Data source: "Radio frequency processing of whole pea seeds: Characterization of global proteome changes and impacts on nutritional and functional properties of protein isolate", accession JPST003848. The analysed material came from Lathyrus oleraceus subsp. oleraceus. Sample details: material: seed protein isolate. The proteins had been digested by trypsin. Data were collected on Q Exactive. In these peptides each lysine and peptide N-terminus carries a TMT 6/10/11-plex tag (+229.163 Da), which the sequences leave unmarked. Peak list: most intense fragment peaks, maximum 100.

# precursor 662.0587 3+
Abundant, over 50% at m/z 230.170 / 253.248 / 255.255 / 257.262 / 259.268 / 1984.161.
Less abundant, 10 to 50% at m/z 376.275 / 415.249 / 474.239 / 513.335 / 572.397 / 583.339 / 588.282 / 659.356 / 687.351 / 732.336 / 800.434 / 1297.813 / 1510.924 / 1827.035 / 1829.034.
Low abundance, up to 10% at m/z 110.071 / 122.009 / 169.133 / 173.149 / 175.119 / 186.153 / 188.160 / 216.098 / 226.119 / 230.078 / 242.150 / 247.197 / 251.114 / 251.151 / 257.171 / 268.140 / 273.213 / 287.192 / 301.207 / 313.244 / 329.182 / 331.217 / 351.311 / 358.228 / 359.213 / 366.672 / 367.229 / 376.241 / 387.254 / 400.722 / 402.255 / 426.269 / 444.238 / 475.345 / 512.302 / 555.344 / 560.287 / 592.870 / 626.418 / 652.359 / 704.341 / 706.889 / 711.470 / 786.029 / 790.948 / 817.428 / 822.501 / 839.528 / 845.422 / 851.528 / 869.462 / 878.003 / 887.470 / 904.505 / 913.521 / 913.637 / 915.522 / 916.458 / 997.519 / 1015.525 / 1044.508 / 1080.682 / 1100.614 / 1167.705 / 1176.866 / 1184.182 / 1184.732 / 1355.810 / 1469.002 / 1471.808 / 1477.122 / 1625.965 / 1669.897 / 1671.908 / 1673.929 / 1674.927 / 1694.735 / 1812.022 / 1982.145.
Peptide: EDNVISQIQRPVK (confident)
Modified residues: only the fixed ones
Molecular formula: C81[13C]8H152N22[15N]2O26
Error: +1.2 ppm
Explained intensity: 38%
Bond coverage: 10 of 12
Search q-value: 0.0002
Measured neutral mass: 1983.154 Da
Residues the ladder does not order: I8-R10
Peak labels:
ion	m/z
p	1984.16
tag ion	230.17
y1	376.28
b4	687.35
y3	572.40
b3	588.28
b2	474.24
a4	659.36
b5	800.43
y11	1510.92
y9	1297.81
y4-17	711.47
y8	1184.73
b1	359.21
b6	887.47
b7	1015.53
y5-17	839.53
a1	331.22
y12	1625.97
y2	475.35
a3	560.29
b10^2+	706.89
b7-18	997.52
y8-17	1167.71
y8^2+	592.87
b6-18	869.46
y7-17	1080.68
int ISQ	329.18